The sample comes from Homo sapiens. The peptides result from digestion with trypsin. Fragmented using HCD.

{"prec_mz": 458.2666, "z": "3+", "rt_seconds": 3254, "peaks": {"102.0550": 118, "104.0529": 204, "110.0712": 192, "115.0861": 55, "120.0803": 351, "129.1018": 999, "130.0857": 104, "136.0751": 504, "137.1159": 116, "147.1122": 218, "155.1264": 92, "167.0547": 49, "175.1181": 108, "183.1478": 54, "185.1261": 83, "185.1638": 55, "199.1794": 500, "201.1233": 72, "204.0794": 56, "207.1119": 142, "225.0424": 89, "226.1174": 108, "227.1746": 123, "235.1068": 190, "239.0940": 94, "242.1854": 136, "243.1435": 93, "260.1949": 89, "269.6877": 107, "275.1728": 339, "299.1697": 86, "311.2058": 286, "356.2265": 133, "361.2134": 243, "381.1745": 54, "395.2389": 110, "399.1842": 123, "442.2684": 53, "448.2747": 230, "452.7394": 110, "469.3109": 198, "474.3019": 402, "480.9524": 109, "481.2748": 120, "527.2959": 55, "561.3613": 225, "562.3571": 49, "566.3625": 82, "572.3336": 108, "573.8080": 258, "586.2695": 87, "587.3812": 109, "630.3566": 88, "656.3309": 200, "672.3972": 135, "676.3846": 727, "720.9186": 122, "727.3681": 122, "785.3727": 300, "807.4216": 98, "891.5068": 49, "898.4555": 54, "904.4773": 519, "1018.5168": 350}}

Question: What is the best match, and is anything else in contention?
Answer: IIKNPMDLSTIK
Confidence in the match: firm, 99%

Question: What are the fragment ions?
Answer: 147.1122 -> y1; 260.1949 -> y2; 448.2747 -> y4; 561.3613 -> y5; 676.3846 -> y6; 807.4216 -> y7; 904.4773 -> y8; 452.7394 -> y8(2+); 1018.5168 -> y9; 573.8080 -> y10(2+); 630.3566 -> y11(2+); 227.1746 -> b2; 469.3109 -> b4; 566.3625 -> b5; 129.1018 -> y1-H2O; 130.0857 -> y1-NH3; 242.1854 -> y2-H2O; 275.1728 -> b5-NH3(2+); 199.1794 -> a2; 356.2265 -> internal-IKN; 104.0529 -> Imm-M

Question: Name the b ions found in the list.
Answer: b2, b4 and b5.

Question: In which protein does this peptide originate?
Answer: Transcription intermediary factor 1-alpha (TRIM24, O15164), residues 938 to 949.

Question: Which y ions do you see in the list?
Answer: y1, y2, y4, y5, y6, y7, y8, y9, y10 and y11.